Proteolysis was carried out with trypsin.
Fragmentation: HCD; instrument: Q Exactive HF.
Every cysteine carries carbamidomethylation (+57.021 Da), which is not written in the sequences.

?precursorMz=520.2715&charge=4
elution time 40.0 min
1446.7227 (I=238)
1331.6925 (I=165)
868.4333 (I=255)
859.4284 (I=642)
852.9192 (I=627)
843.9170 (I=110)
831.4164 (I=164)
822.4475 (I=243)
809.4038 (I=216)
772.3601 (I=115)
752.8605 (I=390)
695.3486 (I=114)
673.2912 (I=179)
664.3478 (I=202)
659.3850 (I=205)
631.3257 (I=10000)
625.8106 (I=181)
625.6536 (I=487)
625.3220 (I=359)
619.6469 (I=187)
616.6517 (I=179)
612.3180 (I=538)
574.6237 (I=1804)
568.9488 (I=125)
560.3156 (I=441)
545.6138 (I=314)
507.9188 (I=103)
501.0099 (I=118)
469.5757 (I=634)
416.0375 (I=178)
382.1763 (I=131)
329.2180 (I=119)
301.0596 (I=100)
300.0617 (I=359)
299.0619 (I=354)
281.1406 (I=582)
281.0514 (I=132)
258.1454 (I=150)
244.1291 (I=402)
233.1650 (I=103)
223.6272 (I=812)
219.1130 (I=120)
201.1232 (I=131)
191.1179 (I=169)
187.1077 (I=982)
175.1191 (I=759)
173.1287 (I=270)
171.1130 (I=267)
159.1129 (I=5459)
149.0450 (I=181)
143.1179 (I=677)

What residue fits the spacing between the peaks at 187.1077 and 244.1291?
It works out to 57.0214, which fits glycine (G) (residue mass 57.0215).

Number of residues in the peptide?
It contains 18 residues.

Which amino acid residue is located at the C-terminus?
R = arginine.

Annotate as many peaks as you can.
y1 +R (175.1191), y3(2+) +RD (223.6272), y4(2+) +D (281.1406), y10(2+) (625.8106), y11(3+) +R (469.5757), y12(3+) +D (507.9188), y13(3+) +L (545.6138), y14(3+) +S (574.6237), y15(3+) +L (612.3180), y16(3+) +G (631.3257), y17(3+) +V (664.3478), b2 +SV (187.1077), b3 +G (244.1291), y5-17 (673.2912), y6-17 (772.3601), y11-17(2+) (695.3486), y12-17(2+) (752.8605), y13-17(2+) (809.4038), y14-17(2+) (852.9192), a2 (159.1129), int. GL-28 (143.1179), int. GL (171.1130), int. LS-28 (173.1287), int. LS (201.1232), int. GLS (258.1454)

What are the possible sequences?
SVGLSLDRVNFTVEDRDR
Posterior probability: 99%
Lower-ranked matches: n/a

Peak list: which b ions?
b2 and b3.

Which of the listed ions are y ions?
y1, y3, y4, y10, y11, y12, y13, y14, y15, y16 and y17.

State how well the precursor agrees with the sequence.
Using the theoretical m/z of 520.2711, one obtains an error of +0.8 ppm.

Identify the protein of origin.
Outer membrane protein assembly factor BamC (bamC, Q0KCC5), residues 313 to 330.